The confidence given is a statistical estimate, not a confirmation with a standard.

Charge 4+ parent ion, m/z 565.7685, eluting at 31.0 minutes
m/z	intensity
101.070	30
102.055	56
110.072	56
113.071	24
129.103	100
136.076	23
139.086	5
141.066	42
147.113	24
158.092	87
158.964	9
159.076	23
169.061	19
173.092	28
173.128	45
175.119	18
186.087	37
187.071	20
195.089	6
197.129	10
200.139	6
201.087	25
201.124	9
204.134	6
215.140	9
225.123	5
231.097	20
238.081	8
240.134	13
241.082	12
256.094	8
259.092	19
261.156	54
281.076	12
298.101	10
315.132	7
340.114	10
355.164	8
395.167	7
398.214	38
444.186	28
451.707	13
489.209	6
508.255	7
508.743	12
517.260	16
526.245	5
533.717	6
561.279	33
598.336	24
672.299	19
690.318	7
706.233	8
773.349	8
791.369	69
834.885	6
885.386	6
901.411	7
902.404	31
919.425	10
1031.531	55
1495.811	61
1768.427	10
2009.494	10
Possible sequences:
#1 NAEELGEEKNNIQTEYHGGK (0.99)
Precursor error: +2.0 ppm
Share of listed intensity explained: 62%
Annotation: 101.07 is imm(Q) | 102.06 is imm(E) | 110.07 is imm(H) | 129.10 is y1-H2O | 136.08 is imm(Y) | 147.11 is y1 | 158.09 is a2 | 159.08 is int GE-CO | 169.06 is b2-NH3 | 173.09 is int AE-CO | 186.09 is b2 | 187.07 is int GE | 195.09 is int HG | 201.09 is int AE | 204.13 is y2 | 231.10 is int TE | 241.08 is int EE-H2O | 259.09 is int EE | 261.16 is y3 | 298.10 is b3-NH3 | 315.13 is b3 | 398.21 is y4 | 451.71 is y8-NH3^2 | 561.28 is y5 | 690.32 is y6 | 791.37 is y7 | 901.41 is y8-H2O | 902.40 is y8-NH3 | 919.43 is y8

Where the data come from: Sample conditions: material: cell pellet. Enzymatic digestion was performed using trypsin. Analysis was carried out on Q Exactive.